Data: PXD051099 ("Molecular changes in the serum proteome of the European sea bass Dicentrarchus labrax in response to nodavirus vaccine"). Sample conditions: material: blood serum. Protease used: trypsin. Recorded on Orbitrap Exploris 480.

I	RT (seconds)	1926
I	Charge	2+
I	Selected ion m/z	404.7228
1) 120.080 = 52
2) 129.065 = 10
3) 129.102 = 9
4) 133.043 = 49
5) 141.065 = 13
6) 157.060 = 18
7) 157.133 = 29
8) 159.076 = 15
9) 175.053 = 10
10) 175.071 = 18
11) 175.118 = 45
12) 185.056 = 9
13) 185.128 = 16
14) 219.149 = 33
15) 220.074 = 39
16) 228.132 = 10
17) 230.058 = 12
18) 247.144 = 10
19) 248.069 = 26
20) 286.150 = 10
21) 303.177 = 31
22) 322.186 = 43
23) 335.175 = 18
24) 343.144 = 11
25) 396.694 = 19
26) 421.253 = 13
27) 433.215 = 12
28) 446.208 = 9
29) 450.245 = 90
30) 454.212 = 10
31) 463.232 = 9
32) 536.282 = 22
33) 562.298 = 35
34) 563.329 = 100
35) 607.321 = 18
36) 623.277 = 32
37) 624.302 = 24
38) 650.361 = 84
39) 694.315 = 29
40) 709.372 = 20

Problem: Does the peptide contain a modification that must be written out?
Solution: No, nothing to report.

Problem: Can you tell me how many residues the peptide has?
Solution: Peptide length = 7 residues.

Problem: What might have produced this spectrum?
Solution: VFVQMGK (firm)

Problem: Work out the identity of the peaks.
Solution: 120.080 is immonium F, 562.298 is y5, 219.149 is a2, 709.372 is y6, 335.175 is y3, 247.144 is b2, 446.208 is y4-17, 129.102 is y1-18, 463.232 is y4

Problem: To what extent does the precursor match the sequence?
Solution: Expected m/z 404.7229; deviation -0.3 ppm.

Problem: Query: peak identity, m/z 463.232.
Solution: The peak at m/z 463.232 comes from y4, that is, the last 4 residues (QMGK), charge 1+.